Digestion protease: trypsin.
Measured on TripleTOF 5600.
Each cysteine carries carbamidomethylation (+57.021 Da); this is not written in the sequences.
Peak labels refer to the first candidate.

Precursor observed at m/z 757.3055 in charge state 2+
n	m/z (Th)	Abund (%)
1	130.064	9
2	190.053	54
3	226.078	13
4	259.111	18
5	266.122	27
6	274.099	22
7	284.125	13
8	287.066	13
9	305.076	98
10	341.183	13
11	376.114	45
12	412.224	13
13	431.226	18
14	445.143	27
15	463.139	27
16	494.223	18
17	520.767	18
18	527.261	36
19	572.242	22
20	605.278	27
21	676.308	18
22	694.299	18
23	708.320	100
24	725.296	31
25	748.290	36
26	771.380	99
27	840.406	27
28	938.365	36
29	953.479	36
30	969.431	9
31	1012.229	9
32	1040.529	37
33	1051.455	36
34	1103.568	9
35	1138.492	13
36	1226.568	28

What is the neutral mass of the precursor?
Taking the proton mass 1.00728 off the m/z and then multiplying by 2 gives 1512.596 Da.

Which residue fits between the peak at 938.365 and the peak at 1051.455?
The residue matching the gap of 113.090 is leucine or isoleucine (L/I), residue mass 113.084.

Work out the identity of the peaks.
412.22 -> y3 +HQK; 527.26 -> y4 +D; 771.38 -> y6 +PF; 938.37 -> y7 +S[Phospho]; 1051.46 -> y8 +L; 1138.49 -> y9 +S; 605.28 -> y10++ +A; 190.05 -> b1 +[Acetyl]-M[Oxidation]; 305.08 -> b2 +D; 376.11 -> b3 +A; 840.41 -> y7-H3PO4; 953.48 -> y8-H3PO4; 1040.53 -> y9-H3PO4; 520.77 -> y9-H3PO4++; 1226.57 -> y11-H3PO4; 287.07 -> b2-H2O; 445.14 -> b4-H2O; 708.32 -> precursor-H3PO4++; 748.29 -> precursor-H2O++; 266.12 -> internal HQ

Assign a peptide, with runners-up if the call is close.
[Acetyl]-M[Oxidation]DASLS[Phospho]PFDHQK (very strong)